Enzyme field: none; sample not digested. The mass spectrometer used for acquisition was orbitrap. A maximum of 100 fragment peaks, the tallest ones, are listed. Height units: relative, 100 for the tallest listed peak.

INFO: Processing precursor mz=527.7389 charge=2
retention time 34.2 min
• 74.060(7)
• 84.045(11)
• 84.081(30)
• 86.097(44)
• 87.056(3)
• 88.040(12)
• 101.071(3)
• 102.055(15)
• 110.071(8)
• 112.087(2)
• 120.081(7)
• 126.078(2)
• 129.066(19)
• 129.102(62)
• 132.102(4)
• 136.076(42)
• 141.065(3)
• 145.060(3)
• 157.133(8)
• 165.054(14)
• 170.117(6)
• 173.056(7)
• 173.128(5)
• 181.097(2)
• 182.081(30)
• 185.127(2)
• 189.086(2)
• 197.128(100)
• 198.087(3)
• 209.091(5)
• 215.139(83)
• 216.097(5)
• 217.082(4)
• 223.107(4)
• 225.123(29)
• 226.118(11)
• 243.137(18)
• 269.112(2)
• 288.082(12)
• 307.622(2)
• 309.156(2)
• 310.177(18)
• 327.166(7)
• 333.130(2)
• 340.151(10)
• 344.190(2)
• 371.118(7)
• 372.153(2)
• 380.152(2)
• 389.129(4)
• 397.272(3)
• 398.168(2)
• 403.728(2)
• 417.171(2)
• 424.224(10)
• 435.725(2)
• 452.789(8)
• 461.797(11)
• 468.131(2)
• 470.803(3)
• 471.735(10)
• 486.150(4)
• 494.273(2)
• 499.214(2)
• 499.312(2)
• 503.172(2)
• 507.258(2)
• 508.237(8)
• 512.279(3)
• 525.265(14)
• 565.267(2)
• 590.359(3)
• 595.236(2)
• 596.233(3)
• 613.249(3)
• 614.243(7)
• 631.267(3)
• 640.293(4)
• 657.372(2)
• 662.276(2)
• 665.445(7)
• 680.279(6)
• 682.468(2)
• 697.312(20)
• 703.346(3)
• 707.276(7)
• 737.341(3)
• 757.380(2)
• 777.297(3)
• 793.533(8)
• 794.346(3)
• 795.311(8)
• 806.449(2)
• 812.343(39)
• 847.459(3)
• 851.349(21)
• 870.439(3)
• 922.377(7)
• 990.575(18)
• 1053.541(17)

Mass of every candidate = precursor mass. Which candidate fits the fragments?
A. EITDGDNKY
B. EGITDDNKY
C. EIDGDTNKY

C

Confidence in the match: 0.99
Marked peaks:
182.08	y1
310.18	y2
424.22	y3
525.27	y4
640.29	y5
697.31	y6
812.34	y7
243.14	b2
631.27	b6
507.26	y4-H2O
508.24	y4-NH3
680.28	y6-NH3
794.35	y7-H2O
795.31	y7-NH3
398.17	y7-NH3++
225.12	b2-H2O
340.15	b3-H2O
613.25	b6-H2O
102.06	a1
215.14	a2
145.06	int DG-CO
173.06	int DG
189.09	int DT-CO
198.09	int TN-H2O
216.10	int TN
217.08	int DT
288.08	int DGD
344.19	int TNK
389.13	int DGDT
74.06	T immonium
84.05	E-H2O immonium
84.08	K-NH3 immonium
86.10	L/I immonium
87.06	N immonium
88.04	D immonium
136.08	Y immonium